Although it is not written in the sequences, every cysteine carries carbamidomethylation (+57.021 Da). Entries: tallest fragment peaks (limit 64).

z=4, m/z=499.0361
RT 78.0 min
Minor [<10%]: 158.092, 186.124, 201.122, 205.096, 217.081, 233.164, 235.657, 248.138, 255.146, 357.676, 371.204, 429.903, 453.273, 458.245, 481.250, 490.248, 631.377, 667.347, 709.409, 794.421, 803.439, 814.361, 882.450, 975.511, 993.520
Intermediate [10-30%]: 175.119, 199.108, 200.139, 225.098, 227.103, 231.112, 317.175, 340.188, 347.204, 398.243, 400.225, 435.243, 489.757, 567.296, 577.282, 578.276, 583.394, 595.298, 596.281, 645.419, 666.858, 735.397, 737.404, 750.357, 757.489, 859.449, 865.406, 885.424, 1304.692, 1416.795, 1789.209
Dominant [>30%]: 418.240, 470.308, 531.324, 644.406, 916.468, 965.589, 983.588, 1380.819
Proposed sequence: QFLSHPTAKPEILIATAR
ID confidence: confident, 99%
Mods: none | Monoisotopic mass: 1992.1156 Da | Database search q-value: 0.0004 | Observed mass: 1992.115 Da | Residues the ladder does not order: Q1-H5, P6-A8, P10-E11, T16-A17
Fragment matches: 531.324 [y5] | 418.240 [y4] | 983.588 [y9] | 644.406 [y6] | 1380.819 [y13] | 347.204 [y3] | 227.103 [internal PE] | 175.119 [y1] | 595.298 [b5-H2O] | 596.281 [b5-NH3] | 225.098 [internal SH] | 757.489 [y7] | 200.139 [internal AK] | 199.108 [internal PT] | 340.188 [internal PEI] | 993.520 [b9-NH3] | 882.450 [b8] | 371.204 [b3-H2O] | 248.138 [a2] | 158.092 [y1-NH3] | 201.122 [internal LS] | 453.273 [internal PEIL]

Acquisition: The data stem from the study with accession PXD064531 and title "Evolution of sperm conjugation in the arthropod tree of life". Conditions of this sample: organism: Cuerna striata; material: spermatostyles (pooled from several males); extract: SDS-PAGE gel slice, in-gel tryptic digest; fraction: gel slice 3. Proteins were proteolysed with trypsin. Instrument = Orbitrap Fusion Lumos.